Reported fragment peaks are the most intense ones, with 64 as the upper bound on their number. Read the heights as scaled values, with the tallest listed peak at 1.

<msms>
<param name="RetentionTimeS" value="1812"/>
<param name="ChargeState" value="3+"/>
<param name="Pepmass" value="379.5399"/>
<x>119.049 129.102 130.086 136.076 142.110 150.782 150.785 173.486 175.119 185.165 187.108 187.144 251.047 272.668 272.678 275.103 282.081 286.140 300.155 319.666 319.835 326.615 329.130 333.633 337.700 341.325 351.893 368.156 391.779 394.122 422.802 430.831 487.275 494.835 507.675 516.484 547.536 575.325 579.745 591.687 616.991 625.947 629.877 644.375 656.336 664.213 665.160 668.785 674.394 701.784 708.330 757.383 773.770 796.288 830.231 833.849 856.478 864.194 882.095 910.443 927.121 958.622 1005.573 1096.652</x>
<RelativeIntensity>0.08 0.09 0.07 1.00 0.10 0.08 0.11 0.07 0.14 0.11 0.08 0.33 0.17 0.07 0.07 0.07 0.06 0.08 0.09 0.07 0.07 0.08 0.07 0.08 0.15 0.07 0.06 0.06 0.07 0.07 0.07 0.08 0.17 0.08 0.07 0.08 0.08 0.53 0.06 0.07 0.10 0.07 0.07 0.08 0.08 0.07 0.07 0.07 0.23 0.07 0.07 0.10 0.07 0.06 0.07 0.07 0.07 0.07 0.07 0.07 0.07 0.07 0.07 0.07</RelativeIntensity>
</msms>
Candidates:
  YGEIVSANKR	90%
Chemical formula: C49H81N15O16; Mass error: -0.6 ppm; Matched intensity: 34%; Backbone bonds with an ion: 4 of 9; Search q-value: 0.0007; Taxon: Chlamydomonas reinhardtii; Order not fixed by the main ion series: G2-I4, S6-K9
Peak identities: 175.119: y1+ +R | 575.325: y5+ | 674.394: y6+ +V | 337.700: y6++ | 487.275: y9++ +GEI | 300.155: GEI internal | 136.076: immonium Y

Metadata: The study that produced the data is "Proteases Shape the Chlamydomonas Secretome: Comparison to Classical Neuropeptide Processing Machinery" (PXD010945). Organism of origin: Chlamydomonas reinhardtii. Sample conditions: material: soluble secretome of mating gametes; extract: SDS-PAGE gel slice, tryptic digest. Enzymatic digestion was performed using trypsin. Acquisition was done on Orbitrap Fusion.